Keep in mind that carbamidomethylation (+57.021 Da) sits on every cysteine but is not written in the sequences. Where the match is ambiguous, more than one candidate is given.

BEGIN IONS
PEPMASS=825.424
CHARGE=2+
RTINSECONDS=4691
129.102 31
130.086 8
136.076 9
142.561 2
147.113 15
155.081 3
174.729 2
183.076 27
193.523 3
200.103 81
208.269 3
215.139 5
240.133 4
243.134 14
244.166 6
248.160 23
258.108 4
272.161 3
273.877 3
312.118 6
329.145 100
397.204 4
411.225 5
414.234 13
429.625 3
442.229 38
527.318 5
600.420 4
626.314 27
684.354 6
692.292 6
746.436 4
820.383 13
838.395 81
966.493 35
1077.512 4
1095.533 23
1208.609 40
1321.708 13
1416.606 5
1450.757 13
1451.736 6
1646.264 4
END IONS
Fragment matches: y1+ +K = 147.113; y2+ +T = 248.160; y3+ +Y = 411.225; y6+ +AGS = 626.314; y8+ +PD = 838.395; y9+ +K = 966.493; y10+ +E = 1095.533; y11+ +L = 1208.609; y12+ +I = 1321.708; y13+ +E = 1450.757; b2+ +AQ = 200.103; b3+ +E = 329.145; b4+ +I = 442.229; b6+ +LE = 684.354; y1-H2O+ = 129.102; y1-NH3+ = 130.086; y8-H2O+ = 820.383; y10-H2O+ = 1077.512; b2-NH3+ = 183.076; b3-NH3+ = 312.118; a4+ = 414.234; internal EI-CO = 215.139; internal EI = 243.134; internal QE = 258.108; immonium Y = 136.076
Assignment: AQEILEKPDAGSYTK [very high, 99%]
Theoretical neutral mass: 1648.8308 Da | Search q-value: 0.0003 | Protein: Fructose-1,6-bisphosphatase class 1 (fbp, O25936) | Residues: 28-42 | Taxon: Helicobacter pylori

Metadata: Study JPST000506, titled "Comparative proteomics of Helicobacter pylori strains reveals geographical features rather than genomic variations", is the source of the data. Experimental condition: organism: Helicobacter pylori. Enzyme used for proteolysis: trypsin.